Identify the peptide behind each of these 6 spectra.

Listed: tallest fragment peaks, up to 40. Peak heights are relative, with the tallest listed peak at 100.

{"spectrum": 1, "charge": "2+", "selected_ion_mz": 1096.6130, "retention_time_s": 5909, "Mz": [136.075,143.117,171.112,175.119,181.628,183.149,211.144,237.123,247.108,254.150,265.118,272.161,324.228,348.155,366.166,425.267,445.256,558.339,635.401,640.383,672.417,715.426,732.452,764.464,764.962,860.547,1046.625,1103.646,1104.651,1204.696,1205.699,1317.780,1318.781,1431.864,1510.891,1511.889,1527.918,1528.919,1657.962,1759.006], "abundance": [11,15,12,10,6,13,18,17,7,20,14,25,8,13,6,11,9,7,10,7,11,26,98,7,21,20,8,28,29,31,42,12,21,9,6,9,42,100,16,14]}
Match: GITYTEPLLTGWKPPLHIR
Estimated confidence: 99%
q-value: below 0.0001; From protein: DEAD-box ATP-dependent RNA helicase 35 (RH35, Q9LU46); Neutral mass: 2191.211 Da
Annotation: 136.075 (imm(Y)), 143.117 (a2), 171.112 (b2), 175.119 (y1), 183.149 (int. PL-CO), 211.144 (int. PL), 237.123 (int. TY-CO), 247.108 (int. TY-H2O), 254.150 (b3-H2O), 265.118 (int. TY), 272.161 (b3), 324.228 (int. PLL), 348.155 (int. TYT-H2O), 366.166 (int. TYT), 425.267 (y3), 445.256 (int. PPLH), 558.339 (int. PPLHI), 635.401 (y5), 715.426 (y6-NH3), 732.452 (y6), 764.464 (y13^2), 860.547 (y7), 1046.625 (y8), 1103.646 (y9), 1104.651 (y9+i), 1204.696 (y10), 1205.699 (y10+i), 1317.780 (y11), 1510.891 (y13-NH3), 1511.889 (y13-NH3+i), 1527.918 (y13)

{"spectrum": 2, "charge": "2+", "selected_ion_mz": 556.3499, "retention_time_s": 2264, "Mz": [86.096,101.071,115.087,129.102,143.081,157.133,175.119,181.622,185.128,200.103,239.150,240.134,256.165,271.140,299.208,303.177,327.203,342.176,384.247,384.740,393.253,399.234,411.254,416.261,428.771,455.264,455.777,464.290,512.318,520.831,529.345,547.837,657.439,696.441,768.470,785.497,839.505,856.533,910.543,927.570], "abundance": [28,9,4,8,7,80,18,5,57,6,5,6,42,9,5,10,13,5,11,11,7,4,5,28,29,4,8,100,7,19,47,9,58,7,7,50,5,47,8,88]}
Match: AIAAQKILQR
Estimated confidence: 99%
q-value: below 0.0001; From protein: DEAD-box ATP-dependent RNA helicase 35 (RH35, Q9LU46); Neutral mass: 1110.685 Da
Annotation: 86.096 (imm(L/I)), 101.071 (imm(Q)), 115.087 (int. AA-CO), 143.081 (int. AA), 157.133 (a2), 175.119 (y1), 185.128 (b2), 200.103 (int. AQ), 256.165 (b3), 271.140 (int. AAQ), 299.208 (a4), 303.177 (y2), 327.203 (b4), 384.740 (y6-NH3^2), 393.253 (y6^2), 399.234 (y3-NH3), 416.261 (y3), 428.771 (y7^2), 455.264 (b5), 455.777 (y8-NH3^2), 464.290 (y8^2), 512.318 (y4-NH3), 520.831 (y9^2), 529.345 (y4), 547.837 (p-NH3^2), 657.439 (y5), 696.441 (b7), 768.470 (y6-NH3), 785.497 (y6), 839.505 (y7-NH3), 856.533 (y7), 910.543 (y8-NH3), 927.570 (y8)

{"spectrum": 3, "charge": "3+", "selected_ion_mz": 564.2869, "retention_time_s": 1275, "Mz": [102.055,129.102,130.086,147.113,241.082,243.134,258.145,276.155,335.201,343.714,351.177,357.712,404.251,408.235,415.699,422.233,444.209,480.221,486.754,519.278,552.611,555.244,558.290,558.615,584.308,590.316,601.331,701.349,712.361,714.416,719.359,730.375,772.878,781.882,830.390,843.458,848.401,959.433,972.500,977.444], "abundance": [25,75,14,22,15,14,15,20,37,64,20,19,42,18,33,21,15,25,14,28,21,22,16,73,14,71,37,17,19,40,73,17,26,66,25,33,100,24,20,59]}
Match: KGKASELEEEADKEK
Estimated confidence: 99%
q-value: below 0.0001; From protein: DEAD-box ATP-dependent RNA helicase 35 (RH35, Q9LU46); Neutral mass: 1689.839 Da
Annotation: 102.055 (imm(E)), 129.102 (y1-H2O), 130.086 (y1-NH3), 147.113 (y1), 243.134 (int. EL), 258.145 (y2-H2O), 276.155 (y2), 351.177 (y6-H2O^2), 357.712 (b7^2), 404.251 (y3), 415.699 (y7-H2O^2), 422.233 (b8^2), 444.209 (int. EADK), 480.221 (y8-H2O^2), 486.754 (b9^2), 519.278 (y4), 558.290 (p-H2O^3), 558.615 (p-NH3^3), 584.308 (b6-NH3), 590.316 (y5), 601.331 (b6), 701.349 (y6-H2O), 714.416 (b7), 719.359 (y6), 772.878 (b14^2), 781.882 (y14^2), 830.390 (y7-H2O), 843.458 (b8), 848.401 (y7), 959.433 (y8-H2O), 972.500 (b9), 977.444 (y8)

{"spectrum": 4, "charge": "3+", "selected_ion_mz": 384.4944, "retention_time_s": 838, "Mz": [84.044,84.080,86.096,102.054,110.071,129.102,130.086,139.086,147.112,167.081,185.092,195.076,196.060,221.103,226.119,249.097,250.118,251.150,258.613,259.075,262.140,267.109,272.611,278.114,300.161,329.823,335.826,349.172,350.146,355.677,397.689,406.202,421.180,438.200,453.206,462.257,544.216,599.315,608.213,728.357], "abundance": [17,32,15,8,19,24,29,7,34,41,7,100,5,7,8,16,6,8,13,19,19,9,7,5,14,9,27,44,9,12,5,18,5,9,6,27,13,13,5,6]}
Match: EM(+15.99)M(+15.99)EHLSDK
Estimated confidence: 99%
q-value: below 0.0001; From protein: DEAD-box ATP-dependent RNA helicase 35 (RH35, Q9LU46); Neutral mass: 1150.461 Da
Annotation: 84.044 (imm(E-H2O)), 84.080 (imm(K-NH3)), 86.096 (imm(L/I)), 102.054 (a1), 110.071 (imm(H)), 129.102 (y1-H2O), 130.086 (y1-NH3), 147.112 (y1), 259.075 (b2-H2O), 262.140 (y2), 300.161 (y5^2), 349.172 (y3), 355.677 (y6-H2O^2), 406.202 (y7-CH4SO^2), 438.200 (y7^2), 453.206 (int. HLSD), 462.257 (y4), 599.315 (y5), 728.357 (y6)

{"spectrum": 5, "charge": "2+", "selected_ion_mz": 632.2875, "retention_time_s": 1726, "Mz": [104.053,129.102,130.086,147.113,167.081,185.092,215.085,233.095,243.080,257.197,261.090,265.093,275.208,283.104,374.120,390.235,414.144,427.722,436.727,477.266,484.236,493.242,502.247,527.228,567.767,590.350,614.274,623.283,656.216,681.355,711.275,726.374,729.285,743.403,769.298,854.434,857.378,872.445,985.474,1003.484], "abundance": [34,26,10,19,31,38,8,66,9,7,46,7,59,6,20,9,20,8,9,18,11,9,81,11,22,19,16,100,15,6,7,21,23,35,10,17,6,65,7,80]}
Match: EMMEH(+15.99)LSDKK
Estimated confidence: 99%
From protein: DEAD-box ATP-dependent RNA helicase 35 (RH35, Q9LU46); Neutral mass: 1262.560 Da
Annotation: 104.053 (imm(M)), 129.102 (y1-H2O), 130.086 (y1-NH3), 147.113 (y1), 233.095 (a2), 243.080 (b2-H2O), 257.197 (y2-H2O), 261.090 (b2), 265.093 (int. EH(+15.99)-H2O), 275.208 (y2), 283.104 (int. EH(+15.99)), 374.120 (b3-H2O), 390.235 (y3), 414.144 (int. MEH(+15.99)), 427.722 (y7-H2O^2), 436.727 (y7^2), 477.266 (y4), 493.242 (y8-H2O^2), 502.247 (y8^2), 527.228 (int. MEH(+15.99)L), 567.767 (y9^2), 590.350 (y5), 623.283 (p-H2O^2), 656.216 (b5-H2O), 726.374 (y6-NH3), 743.403 (y6), 769.298 (b6-H2O), 854.434 (y7-H2O), 872.445 (y7), 985.474 (y8-H2O), 1003.484 (y8)

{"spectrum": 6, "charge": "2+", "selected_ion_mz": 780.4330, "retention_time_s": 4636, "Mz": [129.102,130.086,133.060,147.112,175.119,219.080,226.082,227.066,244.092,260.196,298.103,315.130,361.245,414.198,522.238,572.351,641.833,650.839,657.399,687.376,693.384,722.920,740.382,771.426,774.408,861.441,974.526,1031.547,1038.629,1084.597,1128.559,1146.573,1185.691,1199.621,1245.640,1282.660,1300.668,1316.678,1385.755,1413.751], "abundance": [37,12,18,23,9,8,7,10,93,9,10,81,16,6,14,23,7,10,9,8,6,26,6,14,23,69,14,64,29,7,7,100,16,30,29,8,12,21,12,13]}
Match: DMKFPRPVLDTLK
Estimated confidence: 99%
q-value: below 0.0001; From protein: DEAD-box ATP-dependent RNA helicase 35 (RH35, Q9LU46); Neutral mass: 1558.851 Da
Annotation: 129.102 (y1-H2O), 130.086 (y1-NH3), 147.112 (y1), 219.080 (a2), 260.196 (y2), 361.245 (y3), 522.238 (b4), 641.833 (b11-H2O^2), 650.839 (b11^2), 657.399 (y11^2), 722.920 (y12^2), 771.426 (p-H2O^2), 1038.629 (y9), 1084.597 (b9), 1185.691 (y10), 1199.621 (b10), 1282.660 (b11-H2O), 1300.668 (b11), 1385.755 (a12), 1413.751 (b12)

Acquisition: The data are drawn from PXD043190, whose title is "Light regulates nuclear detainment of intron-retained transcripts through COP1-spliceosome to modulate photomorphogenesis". Sample source (organism): Arabidopsis thaliana. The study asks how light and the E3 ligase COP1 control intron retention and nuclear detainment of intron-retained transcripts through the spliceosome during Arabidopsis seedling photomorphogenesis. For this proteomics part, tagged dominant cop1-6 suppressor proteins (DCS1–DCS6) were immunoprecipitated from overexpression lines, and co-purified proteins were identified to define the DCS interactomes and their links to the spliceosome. The sample: genotype: DCS2 overexpression (YFP tag); treatment: immunoprecipitation bait DCS2 (YFP tag). The proteins had been digested by trypsin. Spectra from Orbitrap Fusion, fragmentation method HCD.